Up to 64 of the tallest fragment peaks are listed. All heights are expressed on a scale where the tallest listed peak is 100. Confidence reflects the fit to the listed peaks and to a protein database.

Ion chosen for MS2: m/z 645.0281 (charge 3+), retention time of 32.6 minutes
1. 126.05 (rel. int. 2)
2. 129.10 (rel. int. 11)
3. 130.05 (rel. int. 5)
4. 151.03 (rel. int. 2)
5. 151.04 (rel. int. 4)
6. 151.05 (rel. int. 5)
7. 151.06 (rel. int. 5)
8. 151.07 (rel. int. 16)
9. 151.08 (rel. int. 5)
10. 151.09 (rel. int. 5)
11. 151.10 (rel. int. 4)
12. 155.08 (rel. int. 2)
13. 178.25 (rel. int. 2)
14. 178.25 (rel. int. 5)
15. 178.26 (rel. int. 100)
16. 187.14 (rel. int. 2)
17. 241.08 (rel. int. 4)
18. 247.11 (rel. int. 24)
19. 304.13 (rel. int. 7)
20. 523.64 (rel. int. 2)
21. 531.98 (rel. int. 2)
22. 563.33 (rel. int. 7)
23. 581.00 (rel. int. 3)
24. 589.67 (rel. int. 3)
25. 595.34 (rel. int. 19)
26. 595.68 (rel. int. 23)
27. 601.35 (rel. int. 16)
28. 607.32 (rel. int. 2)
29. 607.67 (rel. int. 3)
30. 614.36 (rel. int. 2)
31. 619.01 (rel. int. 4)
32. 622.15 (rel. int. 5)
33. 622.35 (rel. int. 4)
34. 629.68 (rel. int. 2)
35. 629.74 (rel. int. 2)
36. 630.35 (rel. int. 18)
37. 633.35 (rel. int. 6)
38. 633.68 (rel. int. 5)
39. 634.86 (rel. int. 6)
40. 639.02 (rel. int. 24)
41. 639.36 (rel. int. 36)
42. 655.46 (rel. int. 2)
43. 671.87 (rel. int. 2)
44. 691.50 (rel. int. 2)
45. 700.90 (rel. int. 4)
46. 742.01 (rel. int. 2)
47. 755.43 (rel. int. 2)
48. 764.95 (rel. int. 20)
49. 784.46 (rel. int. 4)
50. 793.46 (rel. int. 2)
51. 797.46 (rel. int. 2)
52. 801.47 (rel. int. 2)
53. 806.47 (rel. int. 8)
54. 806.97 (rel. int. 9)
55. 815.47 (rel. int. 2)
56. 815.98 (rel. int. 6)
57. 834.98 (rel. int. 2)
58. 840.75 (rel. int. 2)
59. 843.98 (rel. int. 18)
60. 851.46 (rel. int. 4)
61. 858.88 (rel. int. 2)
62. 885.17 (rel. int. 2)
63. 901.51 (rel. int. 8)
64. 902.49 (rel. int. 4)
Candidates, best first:
- LTGYRVRVTPKEKTGPM: 90%
Modified residues: none
Calculated monoisotopic mass: 1932.0615 Da
Error: +0.5 ppm
Explained intensity: 34%
Bond coverage: 6 of 16
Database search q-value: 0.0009
Protein: Fibronectin (FN1, P02751)
Residues: 1840-1856
Protein's organism: Homo sapiens
Observed mass: 1932.062 Da
Fragment ions:
y_2: 247.11
y_3: 304.13
y_11^2: 622.35
y_12^2: 671.87
b_12^2: 700.90
b_13^2: 764.95
b_14^2: 815.47
b_15^2: 843.98
y_15-NH3^2: 851.46
b_10-H2O^2: 563.33
b_14-H2O^2: 806.47
b_15-H2O^2: 834.98
a_2: 187.14
p-H2O^3: 639.02
p-NH3^3: 639.36
b_14-H2O^2 iso1: 806.97

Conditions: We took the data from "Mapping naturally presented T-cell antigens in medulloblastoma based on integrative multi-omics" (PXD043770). Organism(s): Homo sapiens. These are peptides measured without any protease digest. The fragmentation method was HCD, and the measurements were made on Orbitrap Fusion Lumos.